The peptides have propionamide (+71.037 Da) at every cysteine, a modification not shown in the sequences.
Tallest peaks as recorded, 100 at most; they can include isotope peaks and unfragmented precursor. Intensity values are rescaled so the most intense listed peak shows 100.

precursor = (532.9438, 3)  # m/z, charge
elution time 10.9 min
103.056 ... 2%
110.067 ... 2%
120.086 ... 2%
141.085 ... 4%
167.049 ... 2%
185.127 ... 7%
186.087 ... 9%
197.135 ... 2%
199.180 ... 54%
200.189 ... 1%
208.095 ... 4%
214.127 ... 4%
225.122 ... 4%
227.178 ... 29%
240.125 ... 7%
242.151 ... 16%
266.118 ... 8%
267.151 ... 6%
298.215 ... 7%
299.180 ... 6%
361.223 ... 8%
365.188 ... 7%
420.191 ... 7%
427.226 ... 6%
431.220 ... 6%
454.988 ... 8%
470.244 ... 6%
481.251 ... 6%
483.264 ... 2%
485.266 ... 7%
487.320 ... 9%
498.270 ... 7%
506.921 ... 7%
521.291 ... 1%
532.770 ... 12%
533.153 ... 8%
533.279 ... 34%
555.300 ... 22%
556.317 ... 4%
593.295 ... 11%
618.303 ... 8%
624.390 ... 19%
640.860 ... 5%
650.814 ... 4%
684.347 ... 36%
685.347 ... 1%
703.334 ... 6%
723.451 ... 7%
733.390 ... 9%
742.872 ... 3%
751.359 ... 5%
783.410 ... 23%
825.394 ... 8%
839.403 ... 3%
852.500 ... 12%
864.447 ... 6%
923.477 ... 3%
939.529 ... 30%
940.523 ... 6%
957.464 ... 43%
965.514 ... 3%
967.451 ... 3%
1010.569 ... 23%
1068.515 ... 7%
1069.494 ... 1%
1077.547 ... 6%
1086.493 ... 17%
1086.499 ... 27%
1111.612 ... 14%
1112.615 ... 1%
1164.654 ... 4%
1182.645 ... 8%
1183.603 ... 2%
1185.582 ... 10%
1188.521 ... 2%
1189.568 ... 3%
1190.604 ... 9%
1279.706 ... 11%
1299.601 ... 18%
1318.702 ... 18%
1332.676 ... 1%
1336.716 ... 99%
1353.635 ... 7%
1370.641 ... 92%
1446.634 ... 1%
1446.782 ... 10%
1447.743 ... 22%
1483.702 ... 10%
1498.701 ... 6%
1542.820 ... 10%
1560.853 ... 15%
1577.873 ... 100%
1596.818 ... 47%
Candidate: LLANVECVEGHSVR
Probability: 0.99
Also possible: none found
PTMs: only the fixed ones
Chemical formula: C67H113N21O22S
Calculated monoisotopic mass: 1595.8090 Da
Protein: Titin (A0A8C4IIF1)
Species: Dicentrarchus labrax
Order not shown by the fragments: S12-R14
Peak identities:
199.180	a2
227.178	b2
298.215	b3
361.223	y3
481.251	y4-NH3
498.270	y4
555.300	y5
593.295	y10²⁺
684.347	y6
685.347	y6 13C
703.334	b13-NH3²⁺
783.410	y7
957.464	y8
1068.515	y9-H2O
1069.494	y9-NH3
1086.499	y9
1185.582	y10
1299.601	y11
1353.635	y12-NH3
1370.641	y12
1596.818	precursor

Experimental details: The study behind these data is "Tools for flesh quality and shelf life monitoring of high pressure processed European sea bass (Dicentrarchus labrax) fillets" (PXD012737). The sample is from Dicentrarchus labrax. Digestion was done with trypsin. Data acquired on TripleTOF 5600.